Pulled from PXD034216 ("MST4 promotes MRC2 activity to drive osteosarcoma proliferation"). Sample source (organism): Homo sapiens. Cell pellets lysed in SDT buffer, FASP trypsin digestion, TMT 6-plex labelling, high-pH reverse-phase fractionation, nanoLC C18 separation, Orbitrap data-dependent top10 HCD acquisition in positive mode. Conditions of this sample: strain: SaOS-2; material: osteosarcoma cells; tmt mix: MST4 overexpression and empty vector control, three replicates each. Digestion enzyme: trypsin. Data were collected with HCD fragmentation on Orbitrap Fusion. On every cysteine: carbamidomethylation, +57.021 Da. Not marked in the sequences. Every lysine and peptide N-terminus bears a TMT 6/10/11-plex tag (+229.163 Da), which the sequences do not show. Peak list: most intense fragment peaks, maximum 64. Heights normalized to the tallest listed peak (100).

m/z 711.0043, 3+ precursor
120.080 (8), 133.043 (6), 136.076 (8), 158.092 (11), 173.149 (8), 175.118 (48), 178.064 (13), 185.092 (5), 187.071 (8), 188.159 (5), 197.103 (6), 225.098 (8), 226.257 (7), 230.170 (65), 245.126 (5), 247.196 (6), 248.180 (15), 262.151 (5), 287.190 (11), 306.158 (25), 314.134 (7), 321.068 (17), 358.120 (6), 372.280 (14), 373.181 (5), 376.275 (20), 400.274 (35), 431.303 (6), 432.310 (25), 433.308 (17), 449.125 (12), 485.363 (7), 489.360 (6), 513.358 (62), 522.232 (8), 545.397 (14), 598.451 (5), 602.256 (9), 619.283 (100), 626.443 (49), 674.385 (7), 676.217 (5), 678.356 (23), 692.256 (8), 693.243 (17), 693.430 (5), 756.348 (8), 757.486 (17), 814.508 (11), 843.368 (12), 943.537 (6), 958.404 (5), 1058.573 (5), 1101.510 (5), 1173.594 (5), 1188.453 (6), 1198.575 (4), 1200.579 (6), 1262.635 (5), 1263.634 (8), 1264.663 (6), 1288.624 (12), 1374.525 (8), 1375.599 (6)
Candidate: GIIIMGEDDDSHPSEMR, probability 0.99
Formula: C85[13C]4H144N23[15N]O32S2
Monoisotopic mass: 2129.9924 Da
Bonds covered: 15 of 16
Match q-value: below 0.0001
Taxon: Homo sapiens
Measured neutral mass: 2129.991 Da
Stretches of unproven order: S14-E15
Fragment assignments:
  158.092 y1-NH3
  175.118 y1
  185.092 internal-PS
  187.071 internal-GE
  197.103 internal-SH-CO
  225.098 internal-SH
  230.170 whole tag
  287.190 b1
  306.158 y2
  314.134 internal-PSE
  372.280 a2
  400.274 b2
  485.363 a3
  513.358 b3
  522.232 y4
  598.451 a4
  602.256 y5-NH3
  619.283 y5
  626.443 b4
  756.348 y6
  757.486 b5
  814.508 b6
  843.368 y7
  943.537 b7
  958.404 y8
  1058.573 b8
  1173.594 b9
  1188.453 y10
  1288.624 b10
  1374.525 y12